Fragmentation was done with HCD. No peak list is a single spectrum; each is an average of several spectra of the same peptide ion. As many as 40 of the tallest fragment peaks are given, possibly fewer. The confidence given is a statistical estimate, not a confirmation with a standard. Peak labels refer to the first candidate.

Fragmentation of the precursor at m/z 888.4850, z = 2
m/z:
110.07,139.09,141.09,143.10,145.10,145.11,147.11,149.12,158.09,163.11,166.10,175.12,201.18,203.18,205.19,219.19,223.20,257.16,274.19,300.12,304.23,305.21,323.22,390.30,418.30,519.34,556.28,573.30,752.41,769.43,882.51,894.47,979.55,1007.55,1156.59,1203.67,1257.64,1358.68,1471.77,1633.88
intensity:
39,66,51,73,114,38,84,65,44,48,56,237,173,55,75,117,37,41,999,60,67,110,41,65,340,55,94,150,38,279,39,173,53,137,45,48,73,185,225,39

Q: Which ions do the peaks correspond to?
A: {"y(1)": 175.12, "y(2)": 274.19, "y(5)": 573.30, "y(7)": 769.43, "y(8)": 882.51, "y(10)": 1156.59, "y(11)": 1257.64, "y(12)": 1358.68, "b(1)": 418.30, "b(2)": 519.34, "b(5)": 894.47, "b(6)": 1007.55, "b(8)": 1203.67, "y(1)-NH3": 158.09, "y(2)-NH3": 257.16, "y(5)-NH3": 556.28, "y(7)-NH3": 752.41, "a(1)": 390.30, "a(6)": 979.55, "PSD internal": 300.12, "cleaved tag": 305.21}

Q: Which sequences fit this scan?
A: [iTRAQ8plex]-LTTC[Carbamidomethyl]NIPVPSDVR
Conf.: very strong
Lower-ranked matches: none

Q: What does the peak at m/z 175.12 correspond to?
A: At m/z 175.12 the ion is y(1), which denotes the last residue (R), charge 1+.